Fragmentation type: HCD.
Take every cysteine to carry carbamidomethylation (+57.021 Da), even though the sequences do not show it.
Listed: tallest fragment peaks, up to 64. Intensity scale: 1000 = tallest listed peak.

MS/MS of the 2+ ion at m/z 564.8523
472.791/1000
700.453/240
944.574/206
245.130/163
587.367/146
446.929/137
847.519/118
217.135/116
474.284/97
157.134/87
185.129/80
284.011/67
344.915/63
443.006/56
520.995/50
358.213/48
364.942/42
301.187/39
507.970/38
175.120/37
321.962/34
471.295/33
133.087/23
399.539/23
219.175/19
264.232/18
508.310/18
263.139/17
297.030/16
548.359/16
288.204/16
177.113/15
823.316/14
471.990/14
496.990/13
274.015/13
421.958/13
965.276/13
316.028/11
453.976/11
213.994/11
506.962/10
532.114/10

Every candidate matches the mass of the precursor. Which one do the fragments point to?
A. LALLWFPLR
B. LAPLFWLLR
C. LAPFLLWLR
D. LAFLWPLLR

Option C: LAPFLLWLR. Matched b and y ions by option: 6 for A, 8 for B, 10 for C and 6 for D.

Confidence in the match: secure
Ions assigned:
157.134 a2+
175.120 y1+
185.129 b2+
217.135 internal-PF-CO
245.130 internal-PF
288.204 y2+
358.213 internal-PFL
471.295 internal-PFLL
472.791 y7++
474.284 y3+
508.310 y8++
587.367 y4+
700.453 y5+
847.519 y6+
944.574 y7+